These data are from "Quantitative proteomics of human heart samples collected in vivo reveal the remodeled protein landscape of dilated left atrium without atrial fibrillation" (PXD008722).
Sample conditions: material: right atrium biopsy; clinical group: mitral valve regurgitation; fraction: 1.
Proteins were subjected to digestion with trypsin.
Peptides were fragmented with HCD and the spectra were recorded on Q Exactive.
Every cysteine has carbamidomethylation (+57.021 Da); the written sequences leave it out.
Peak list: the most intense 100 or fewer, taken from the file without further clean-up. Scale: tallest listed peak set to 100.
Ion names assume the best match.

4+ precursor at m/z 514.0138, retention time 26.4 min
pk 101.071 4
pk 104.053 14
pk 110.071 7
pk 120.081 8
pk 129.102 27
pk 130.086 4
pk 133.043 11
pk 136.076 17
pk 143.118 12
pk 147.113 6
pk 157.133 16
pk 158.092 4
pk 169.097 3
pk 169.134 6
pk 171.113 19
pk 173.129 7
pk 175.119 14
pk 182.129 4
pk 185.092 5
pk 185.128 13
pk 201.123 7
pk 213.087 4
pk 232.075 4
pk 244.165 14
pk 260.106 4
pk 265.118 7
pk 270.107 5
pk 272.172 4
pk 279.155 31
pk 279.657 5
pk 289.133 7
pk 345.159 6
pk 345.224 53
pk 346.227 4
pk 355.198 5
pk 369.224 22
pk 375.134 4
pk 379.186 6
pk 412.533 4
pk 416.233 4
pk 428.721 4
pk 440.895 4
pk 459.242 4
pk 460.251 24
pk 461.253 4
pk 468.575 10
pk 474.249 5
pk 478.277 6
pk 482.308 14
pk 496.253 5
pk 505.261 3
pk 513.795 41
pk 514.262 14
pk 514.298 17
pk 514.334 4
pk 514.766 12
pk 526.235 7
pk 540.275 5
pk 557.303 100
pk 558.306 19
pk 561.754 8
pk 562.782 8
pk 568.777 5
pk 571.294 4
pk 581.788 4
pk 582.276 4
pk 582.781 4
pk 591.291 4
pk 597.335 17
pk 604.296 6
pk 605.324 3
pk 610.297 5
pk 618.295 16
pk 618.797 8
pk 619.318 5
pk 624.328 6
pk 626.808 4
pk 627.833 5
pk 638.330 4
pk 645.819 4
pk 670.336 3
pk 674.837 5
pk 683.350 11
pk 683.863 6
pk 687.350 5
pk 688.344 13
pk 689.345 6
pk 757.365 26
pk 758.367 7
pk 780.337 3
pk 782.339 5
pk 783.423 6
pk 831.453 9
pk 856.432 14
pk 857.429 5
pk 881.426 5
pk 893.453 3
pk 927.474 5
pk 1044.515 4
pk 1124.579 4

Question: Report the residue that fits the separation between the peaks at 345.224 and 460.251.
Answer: The match is aspartate (D): gap 115.027, residue mass 115.027.

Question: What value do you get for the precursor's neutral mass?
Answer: The calculation (m/z − 1.00728) × 4 returns 2052.026 Da.

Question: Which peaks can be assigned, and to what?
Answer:
175.119	y1
345.224	y3
460.251	y4
557.303	y5
279.155	y5^2
688.344	y6
1044.515	y9
185.128	b2
345.159	b3
687.350	b6
881.426	b8
505.261	b9^2
562.782	b10^2
619.318	b11^2
683.350	b12^2
158.092	y1-17
540.275	y5-17
670.336	y6-18
674.837	b12-17^2
157.133	a2
143.118	internal GI-28
171.113	internal GI
185.092	internal PD-28
213.087	internal PD
232.075	internal AC
260.106	internal QM
270.107	internal PDG
289.133	internal CK
459.242	internal ACKV
101.071	imm Q
104.053	imm M
110.071	imm H
133.043	imm C(cam)
279.657	y5^2 M+1
346.227	y3 M+1
461.253	y4 M+1
558.306	y5 M+1
689.345	y6 M+1

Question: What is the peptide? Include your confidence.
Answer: LACKVDGHKDIQMPDGIR [99%]

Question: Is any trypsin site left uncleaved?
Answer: Yes; the enzyme missed 2, after K4 and K9.

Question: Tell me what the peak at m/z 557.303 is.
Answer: m/z: 557.303 | Ion: y5 | Description: the last 5 residues (PDGIR), charge 1+

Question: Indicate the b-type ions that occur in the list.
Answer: b2, b3, b6, b8, b9, b10, b11 and b12.

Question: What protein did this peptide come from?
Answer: Cytoplasmic dynein 1 heavy chain 1 (DYNC1H1, Q14204), residues 4284 to 4301.